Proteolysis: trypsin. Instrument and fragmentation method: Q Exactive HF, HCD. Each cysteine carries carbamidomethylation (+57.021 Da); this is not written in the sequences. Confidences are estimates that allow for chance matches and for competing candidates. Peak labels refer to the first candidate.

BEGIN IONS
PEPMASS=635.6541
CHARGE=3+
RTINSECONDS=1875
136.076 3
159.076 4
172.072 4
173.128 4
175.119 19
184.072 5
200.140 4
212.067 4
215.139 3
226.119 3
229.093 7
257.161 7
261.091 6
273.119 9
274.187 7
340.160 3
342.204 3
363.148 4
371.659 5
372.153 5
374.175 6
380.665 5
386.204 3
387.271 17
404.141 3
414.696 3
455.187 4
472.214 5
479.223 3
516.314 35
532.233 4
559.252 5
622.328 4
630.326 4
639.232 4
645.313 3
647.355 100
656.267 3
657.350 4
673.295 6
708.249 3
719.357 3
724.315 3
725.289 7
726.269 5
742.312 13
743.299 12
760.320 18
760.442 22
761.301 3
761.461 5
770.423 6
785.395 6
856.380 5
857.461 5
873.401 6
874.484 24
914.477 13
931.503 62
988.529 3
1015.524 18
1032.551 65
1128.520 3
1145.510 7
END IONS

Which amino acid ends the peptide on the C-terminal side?
The residue is arginine (R).

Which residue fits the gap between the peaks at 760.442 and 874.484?
Gap: 114.042 | Match: asparagine (N) | Residue mass: 114.043

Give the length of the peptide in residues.
The peptide has 17 residues.

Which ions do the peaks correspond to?
159.076 = internal-TG, 172.072 = internal-GN, 175.119 = y1, 212.067 = b2-NH3, 215.139 = internal-LT, 229.093 = b2, 257.161 = y2-NH3, 261.091 = internal-ME, 273.119 = internal-TGN, 274.187 = y2, 340.160 = b3-NH3, 342.204 = internal-EIV, 371.659 = b7-H2O²⁺, 372.153 = b7-NH3²⁺, 374.175 = internal-IME, 380.665 = b7²⁺, 386.204 = internal-LTGN, 387.271 = y3, 404.141 = internal-DSNS, 455.187 = b4-NH3, 472.214 = b4, 479.223 = b9-NH3²⁺, 516.314 = y4, 559.252 = b5, 630.326 = y5-NH3, 647.355 = y5, 656.267 = b6-NH3, 673.295 = b6, 742.312 = b7-H2O, 743.299 = b7-NH3, 760.320 = b7, 760.442 = y6, 856.380 = b8-NH3, 857.461 = y7-NH3, 873.401 = b8, 874.484 = y7, 914.477 = y8-NH3, 931.503 = y8, 1015.524 = y9-NH3, 1032.551 = y9, 1145.510 = b11

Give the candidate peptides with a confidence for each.
NNKDSNSLTGNIMEIVR
ID confidence: firm

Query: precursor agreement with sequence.
Theoretical m/z = 635.6547, thus error = -0.9 ppm.

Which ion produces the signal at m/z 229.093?
Peak m/z 229.093 -> b2: the first 2 residues (NN), charge 1+.

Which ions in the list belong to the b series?
b2, b4, b5, b6, b7, b8 and b11.

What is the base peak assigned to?
Ion y5 is the peak at m/z 647.355: the last 5 residues (MEIVR), charge 1+.